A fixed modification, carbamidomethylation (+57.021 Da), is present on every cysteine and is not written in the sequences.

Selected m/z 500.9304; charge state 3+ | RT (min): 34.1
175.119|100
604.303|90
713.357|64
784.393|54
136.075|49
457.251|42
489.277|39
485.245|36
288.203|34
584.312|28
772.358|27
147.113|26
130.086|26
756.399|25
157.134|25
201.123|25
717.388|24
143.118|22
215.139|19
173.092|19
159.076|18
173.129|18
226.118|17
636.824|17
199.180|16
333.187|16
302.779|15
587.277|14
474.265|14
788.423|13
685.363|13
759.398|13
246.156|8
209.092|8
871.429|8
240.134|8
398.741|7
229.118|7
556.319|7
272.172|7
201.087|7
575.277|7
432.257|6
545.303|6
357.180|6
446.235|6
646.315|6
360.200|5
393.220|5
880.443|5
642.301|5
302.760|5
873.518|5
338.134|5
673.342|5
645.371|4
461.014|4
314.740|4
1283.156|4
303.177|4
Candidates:
* RAAGEVEAIDGVTGR [high]
Elemental formula: C61H105N21O23
Monoisotopic mass: 1499.7692 Da
Mass error: +0.1 ppm
Neutral mass: 1499.769 Da
Fragment annotation:
159.08 → int TG
173.09 → int EA-CO
173.13 → int VT-CO
175.12 → y1
201.09 → int EA
201.12 → int VT
229.12 → int EV
333.19 → y3
357.18 → b7++
432.26 → y4
457.25 → a5
485.25 → b5
489.28 → y5
556.32 → a6
584.31 → b6
587.28 → y6-NH3
604.30 → y6
685.36 → a7
713.36 → b7
717.39 → y7
756.40 → a8
784.39 → b8
788.42 → y8
880.44 → b9-NH3

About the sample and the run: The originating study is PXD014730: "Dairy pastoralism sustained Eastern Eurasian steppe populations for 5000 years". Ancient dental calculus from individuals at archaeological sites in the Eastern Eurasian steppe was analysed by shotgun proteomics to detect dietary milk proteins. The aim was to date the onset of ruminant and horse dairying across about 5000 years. The protease used was trypsin. The peptides were measured on Q Exactive.